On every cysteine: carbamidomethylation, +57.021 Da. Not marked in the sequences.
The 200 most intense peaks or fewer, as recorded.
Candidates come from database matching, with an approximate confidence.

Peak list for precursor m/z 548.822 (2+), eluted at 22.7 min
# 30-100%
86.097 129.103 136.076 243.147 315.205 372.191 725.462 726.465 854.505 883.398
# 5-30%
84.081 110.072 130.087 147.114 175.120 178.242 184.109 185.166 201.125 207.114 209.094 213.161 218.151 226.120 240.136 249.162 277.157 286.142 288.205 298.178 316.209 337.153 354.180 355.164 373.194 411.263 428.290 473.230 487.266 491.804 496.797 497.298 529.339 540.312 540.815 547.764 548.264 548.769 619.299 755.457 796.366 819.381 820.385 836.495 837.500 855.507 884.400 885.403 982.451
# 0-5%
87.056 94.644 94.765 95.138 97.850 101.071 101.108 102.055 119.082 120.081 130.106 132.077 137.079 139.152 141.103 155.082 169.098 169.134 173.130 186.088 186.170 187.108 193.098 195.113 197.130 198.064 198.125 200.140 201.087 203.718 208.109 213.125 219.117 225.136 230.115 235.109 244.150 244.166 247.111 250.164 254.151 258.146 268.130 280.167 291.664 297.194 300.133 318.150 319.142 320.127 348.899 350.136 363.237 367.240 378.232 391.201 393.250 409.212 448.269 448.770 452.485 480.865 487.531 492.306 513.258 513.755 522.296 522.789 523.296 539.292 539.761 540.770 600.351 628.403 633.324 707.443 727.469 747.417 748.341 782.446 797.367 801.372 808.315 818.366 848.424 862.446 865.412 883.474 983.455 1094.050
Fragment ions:
mz,ion
84.081,immonium K-NH3
86.097,immonium L/I
87.056,a1
101.108,immonium K
102.055,immonium E
129.103,y1-H2O
130.087,y1-NH3
130.106,y1-H2O isotope
141.103,int(PA-CO)
147.114,y1
169.098,int(PA)
169.134,int(PV-CO)
197.130,int(PV)
200.140,y2-H2O
201.125,y2-NH3
218.151,y2
225.136,b2-H2O
226.120,b2-NH3
240.136,int(KE-H2O)
243.147,b2
244.150,b2 isotope
258.146,int(KE)
297.194,y3-H2O
298.178,y3-NH3
315.205,y3
316.209,y3 isotope
354.180,b3-H2O
355.164,b3-NH3
363.237,y7 2+
372.191,b3
373.194,b3 isotope
411.263,y4-NH3
428.290,y4
491.804,y9 2+
492.306,y9 2+ isotope
529.339,y5
540.312,parent-NH3 2+
540.815,parent-NH3 2+ isotope
628.403,y6
725.462,y7
726.465,y7 isotope
727.469,y7 2nd isotope
782.446,b7
836.495,y8-H2O
837.500,y8-H2O isotope
854.505,y8
855.507,y8 isotope
Proposed peptide: NKEPVTLPAK
Conf.: 99%
Runners-up: none in contention
Modifications: none
Molecular formula: C49H85N13O15
Share of listed intensity explained: 53%
Cleavages seen: 9 of 9
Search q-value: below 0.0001
Looks chimeric with: AYDFNKNPK (2+, m/z 548.77): b2 235.109, y2 244.166, b3 350.136, y5 600.351, y6 747.417, y7 862.446

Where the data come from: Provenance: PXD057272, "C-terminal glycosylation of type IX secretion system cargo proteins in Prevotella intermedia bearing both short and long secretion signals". Derived from Prevotella intermedia ATCC 25611 = DSM 20706. Proteins were subjected to digestion with trypsin. Analysis was carried out on Orbitrap Fusion Lumos.